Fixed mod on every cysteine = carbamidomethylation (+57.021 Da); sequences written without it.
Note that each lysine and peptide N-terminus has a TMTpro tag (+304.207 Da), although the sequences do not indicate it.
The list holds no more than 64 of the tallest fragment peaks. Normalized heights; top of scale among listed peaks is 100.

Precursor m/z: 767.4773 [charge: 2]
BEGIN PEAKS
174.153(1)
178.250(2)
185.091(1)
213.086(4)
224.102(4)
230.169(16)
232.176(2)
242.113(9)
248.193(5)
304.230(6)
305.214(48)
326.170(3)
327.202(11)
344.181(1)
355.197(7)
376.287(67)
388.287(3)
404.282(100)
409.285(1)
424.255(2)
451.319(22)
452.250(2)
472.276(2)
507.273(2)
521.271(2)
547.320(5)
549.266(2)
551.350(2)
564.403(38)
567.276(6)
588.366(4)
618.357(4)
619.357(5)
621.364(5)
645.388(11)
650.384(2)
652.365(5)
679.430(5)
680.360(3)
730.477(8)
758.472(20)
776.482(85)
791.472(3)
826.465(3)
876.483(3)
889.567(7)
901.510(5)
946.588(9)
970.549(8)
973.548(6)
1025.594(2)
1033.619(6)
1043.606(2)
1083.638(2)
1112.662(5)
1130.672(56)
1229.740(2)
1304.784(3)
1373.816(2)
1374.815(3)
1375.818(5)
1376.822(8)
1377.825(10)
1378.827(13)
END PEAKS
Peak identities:
- internal PS, 185.091
- internal PD, 213.086
- internal PSG-H2O, 224.102
- internal PSG, 242.113
- tag ion, 305.214
- internal LPD, 326.170
- internal PSGL, 355.197
- a1, 376.287
- b1, 404.282
- y1, 451.319
- internal PSGLP, 452.250
- y2, 564.403
- internal PSGLPD, 567.276
- b3, 588.366
- b4, 645.388
- y3, 679.430
- a5, 730.477
- b5, 758.472
- y4, 776.482
- y5, 889.567
- y6, 946.588
- b7, 970.549
- y7, 1033.619
- b8, 1083.638
- y8-H2O, 1112.662
- y8, 1130.672
Proposed sequence: VPSGLPDLK
Certainty: confident
PTMs: only the fixed ones
Elemental formula: C58[13C]14H122N12[15N]4O19
Theoretical neutral mass: 1532.9423 Da
Precursor error: -1.5 ppm
Explained intensity: 77%
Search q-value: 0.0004
Species: Homo sapiens
Residues the ladder does not order: none

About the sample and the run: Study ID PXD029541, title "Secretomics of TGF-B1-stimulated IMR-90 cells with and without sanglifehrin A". In terms of species, the sample is from Homo sapiens. Sample details: strain: IMR-90; material: lung fibroblast culture supernatant (secretome); method: TMT multiplexed, Orbitrap Fusion Lumos; extract: tryptic peptides. Peptides were generated by digestion with trypsin.